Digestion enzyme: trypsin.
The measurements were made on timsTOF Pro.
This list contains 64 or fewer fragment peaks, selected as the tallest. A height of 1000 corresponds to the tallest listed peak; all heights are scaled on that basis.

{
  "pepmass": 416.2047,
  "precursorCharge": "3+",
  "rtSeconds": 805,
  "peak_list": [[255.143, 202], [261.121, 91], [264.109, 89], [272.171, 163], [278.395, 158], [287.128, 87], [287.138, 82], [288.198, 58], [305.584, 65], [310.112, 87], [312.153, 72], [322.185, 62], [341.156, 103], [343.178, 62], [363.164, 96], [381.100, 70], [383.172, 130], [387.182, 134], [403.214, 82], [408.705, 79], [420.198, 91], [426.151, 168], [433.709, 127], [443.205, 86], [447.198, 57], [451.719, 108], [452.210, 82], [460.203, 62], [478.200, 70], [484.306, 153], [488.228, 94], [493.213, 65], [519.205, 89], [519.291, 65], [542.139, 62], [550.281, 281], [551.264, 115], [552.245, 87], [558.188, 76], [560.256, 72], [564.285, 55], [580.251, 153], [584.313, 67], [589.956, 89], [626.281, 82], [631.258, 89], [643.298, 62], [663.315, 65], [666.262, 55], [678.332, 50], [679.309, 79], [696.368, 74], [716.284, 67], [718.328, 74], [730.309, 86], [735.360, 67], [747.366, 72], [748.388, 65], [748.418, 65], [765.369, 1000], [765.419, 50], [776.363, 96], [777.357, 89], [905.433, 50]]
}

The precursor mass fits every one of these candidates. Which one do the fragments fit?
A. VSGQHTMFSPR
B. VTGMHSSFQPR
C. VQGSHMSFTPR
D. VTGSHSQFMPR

D - VTGSHSQFMPR. Count of matched b and y ions: 2 for A, 2 for B, 2 for C and 7 for D.

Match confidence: 0.99
Explained peaks:
255.143: y2-17
272.171: y2
363.164: internal SQF
403.214: y3
443.205: y7-17^2
451.719: y7^2
488.228: b9^2
550.281: y4
551.264: b6-18
678.332: y5
679.309: b7-18
747.366: y6-18
765.369: y6